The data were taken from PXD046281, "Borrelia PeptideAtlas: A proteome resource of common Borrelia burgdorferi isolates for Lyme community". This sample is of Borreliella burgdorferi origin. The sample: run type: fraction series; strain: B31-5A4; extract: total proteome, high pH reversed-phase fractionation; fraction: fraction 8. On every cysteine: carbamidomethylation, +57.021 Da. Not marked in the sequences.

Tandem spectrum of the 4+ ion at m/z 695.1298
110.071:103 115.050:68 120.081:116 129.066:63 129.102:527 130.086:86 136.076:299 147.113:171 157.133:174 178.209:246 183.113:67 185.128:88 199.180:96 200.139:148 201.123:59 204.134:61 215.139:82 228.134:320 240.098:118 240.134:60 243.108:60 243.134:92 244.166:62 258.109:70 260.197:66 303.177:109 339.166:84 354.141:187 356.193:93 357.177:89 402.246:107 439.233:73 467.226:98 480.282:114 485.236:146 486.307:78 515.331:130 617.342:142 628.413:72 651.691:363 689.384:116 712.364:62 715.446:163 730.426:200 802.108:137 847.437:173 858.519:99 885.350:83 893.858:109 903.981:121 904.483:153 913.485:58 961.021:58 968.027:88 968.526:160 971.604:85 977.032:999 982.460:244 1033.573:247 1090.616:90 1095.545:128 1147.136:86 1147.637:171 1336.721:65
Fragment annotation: no assignments
Potential peptides: no reliable match
Precursor neutral mass: 2776.490 Da